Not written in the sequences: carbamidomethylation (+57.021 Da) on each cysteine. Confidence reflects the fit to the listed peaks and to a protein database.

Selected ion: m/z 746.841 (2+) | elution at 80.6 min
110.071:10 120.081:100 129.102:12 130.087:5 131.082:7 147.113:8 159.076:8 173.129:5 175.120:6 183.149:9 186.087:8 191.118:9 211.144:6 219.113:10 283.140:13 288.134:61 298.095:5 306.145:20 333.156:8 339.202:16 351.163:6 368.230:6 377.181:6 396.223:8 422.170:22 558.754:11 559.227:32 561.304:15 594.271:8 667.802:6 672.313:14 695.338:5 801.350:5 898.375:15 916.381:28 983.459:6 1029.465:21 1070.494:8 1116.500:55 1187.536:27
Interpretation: GTFASLS[+27.9949]ELHCDK
Conf.: 90%
PTMs: formylation on S7
Backbone bonds with an ion: 10 of 12
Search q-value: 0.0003
Measured neutral mass: 1491.667 Da
Peak assignments: 110.071 (imm. H); 120.081 (imm. F); 129.102 (y1-H2O); 130.087 (y1-NH3); 131.082 (a2); 147.113 (y1); 159.076 (b2); 191.118 (int. FA-CO); 219.113 (int. FA); 288.134 (b3-H2O); 298.095 (int. HC); 306.145 (b3); 377.181 (b4); 422.170 (y3); 558.754 (y9^2); 559.227 (y4); 594.271 (y10^2); 667.802 (y11^2); 672.313 (y5); 801.350 (y6); 898.375 (y7-H2O); 916.381 (y7); 1029.465 (y8); 1116.500 (y9); 1187.536 (y10)

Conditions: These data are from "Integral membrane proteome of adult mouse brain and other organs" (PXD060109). Sample source (organism): Mus musculus. Sample details: genotype: wild type; material: heart; extract: integral membrane fraction (carbonate-extracted); time: adult. Proteolytic enzyme: trypsin.